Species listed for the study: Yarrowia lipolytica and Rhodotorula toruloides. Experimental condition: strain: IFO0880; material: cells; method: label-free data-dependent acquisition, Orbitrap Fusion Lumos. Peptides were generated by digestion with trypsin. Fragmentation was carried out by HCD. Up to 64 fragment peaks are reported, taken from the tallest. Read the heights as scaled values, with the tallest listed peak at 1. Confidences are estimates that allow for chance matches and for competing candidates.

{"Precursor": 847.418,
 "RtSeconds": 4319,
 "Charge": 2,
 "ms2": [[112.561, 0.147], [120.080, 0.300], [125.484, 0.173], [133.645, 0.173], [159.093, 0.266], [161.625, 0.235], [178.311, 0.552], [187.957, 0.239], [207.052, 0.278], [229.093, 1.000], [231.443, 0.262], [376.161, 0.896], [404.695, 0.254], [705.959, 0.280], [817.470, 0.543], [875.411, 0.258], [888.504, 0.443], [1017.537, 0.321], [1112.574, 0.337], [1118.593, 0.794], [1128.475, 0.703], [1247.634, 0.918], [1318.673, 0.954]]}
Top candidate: NNFAETEASLDLLEK
Est. probability: 0.99
Chemical formula: C73H116N18O28; Monoisotopic mass: 1692.8206 Da; Intensity explained: 60%; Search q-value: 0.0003
Fragment matches: 229.093 b2, 1318.673 y12, 1247.634 y11, 376.161 b3, 1118.593 y10, 817.470 y7, 888.504 y8, 1017.537 y9, 120.080 F immonium